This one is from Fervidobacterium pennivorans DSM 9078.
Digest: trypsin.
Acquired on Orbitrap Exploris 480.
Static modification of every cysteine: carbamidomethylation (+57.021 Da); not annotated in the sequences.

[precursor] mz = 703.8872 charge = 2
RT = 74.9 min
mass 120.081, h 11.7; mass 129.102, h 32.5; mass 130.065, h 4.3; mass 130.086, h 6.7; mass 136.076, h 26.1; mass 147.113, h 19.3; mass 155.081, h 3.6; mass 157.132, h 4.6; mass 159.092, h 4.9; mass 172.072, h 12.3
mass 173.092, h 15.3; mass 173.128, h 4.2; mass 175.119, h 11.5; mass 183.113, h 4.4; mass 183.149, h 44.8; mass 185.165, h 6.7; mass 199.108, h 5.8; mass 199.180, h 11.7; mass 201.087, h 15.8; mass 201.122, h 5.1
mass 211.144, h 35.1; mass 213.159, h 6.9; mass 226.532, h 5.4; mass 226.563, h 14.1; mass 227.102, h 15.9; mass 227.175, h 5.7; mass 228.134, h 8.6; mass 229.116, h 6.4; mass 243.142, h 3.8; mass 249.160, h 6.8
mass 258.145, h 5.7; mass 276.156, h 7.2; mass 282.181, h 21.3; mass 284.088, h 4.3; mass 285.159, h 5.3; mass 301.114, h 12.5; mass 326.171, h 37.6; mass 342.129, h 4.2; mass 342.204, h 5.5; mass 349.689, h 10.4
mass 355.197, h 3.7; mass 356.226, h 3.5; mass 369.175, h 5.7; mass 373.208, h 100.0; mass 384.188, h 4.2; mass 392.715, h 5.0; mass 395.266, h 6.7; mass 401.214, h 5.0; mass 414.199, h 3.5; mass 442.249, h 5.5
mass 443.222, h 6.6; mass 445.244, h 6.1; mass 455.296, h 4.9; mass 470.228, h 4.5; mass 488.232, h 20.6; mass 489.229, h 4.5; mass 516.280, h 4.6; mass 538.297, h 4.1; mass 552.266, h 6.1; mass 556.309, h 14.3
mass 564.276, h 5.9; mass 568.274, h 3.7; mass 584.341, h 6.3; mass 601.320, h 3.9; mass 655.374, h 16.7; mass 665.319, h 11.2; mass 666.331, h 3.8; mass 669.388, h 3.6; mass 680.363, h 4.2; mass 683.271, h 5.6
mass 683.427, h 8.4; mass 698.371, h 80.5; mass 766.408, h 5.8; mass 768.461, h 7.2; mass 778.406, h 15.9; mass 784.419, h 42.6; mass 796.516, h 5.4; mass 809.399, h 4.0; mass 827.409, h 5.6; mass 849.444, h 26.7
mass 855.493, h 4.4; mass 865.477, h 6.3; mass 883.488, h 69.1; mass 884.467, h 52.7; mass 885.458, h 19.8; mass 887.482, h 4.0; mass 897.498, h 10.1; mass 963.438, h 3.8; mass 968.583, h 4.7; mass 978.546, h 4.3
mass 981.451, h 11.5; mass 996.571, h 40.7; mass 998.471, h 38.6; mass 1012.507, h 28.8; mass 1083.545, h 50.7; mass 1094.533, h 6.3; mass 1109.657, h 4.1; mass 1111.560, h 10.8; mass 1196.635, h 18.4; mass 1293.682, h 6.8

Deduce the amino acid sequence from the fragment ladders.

Neutral precursor mass: 1405.760 Da, from m/z 703.8872 at charge 2+.

y series from the C-terminal end, starting value H2O + H+ (19.018):
y1 175.119: +156.101 = R
y3 401.214: +226.095 = a mass that would fit E + P
y4 564.276: +163.062 = Y
y5 665.319: +101.043 = T
y6 778.406: +113.087 = L/I
y7 849.444: +71.038 = A
y8 1012.507: +163.063 = Y
y9 1083.545: +71.038 = A
y10 1196.635: +113.090 = L/I
y11 1293.682: +97.047 = P
Remaining mass between the last y ion and MH+: 113.09 = L/I

The b ladder begins at 1.007 (a proton) and is read from the N-terminus:
b2 211.144: +210.137 = a mass that would fit L/I + P
b4 395.266: +184.122 = a mass that would fit A + L/I

What the steps support is LPLAYALTY(226.095 Da)R; they leave the rest open. L = Leu or Ile.

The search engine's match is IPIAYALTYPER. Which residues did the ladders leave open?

- PE: calculated 226.095, observed 226.095
The peptide's calculated mass is 1405.761 Da.

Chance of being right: 0.99
Assigned peaks:
  175.119 y1
  401.214 y3
  564.276 y4
  665.319 y5
  778.406 y6
  849.444 y7
  1012.507 y8
  1083.545 y9
  1196.635 y10
  1293.682 y11
  211.144 b2
  395.266 b4
  384.188 y3-NH3
  183.149 a2
  282.181 internal PIA
  445.244 internal PIAY
  516.280 internal PIAYA
  136.076 imm(Y)
Probably co-isolated: AEGGKLVEVLINGEPIDPEK (3+), giving y1 147.113, b2 201.087, y2 276.156, y3 373.208, b5 443.222, y4 488.232, b6 556.309, y5 601.320, b7 655.374, y6 698.371, b8 784.419, y7 827.409, b9 883.488, b10 996.571, y9 998.471, b11 1109.657, y10 1111.560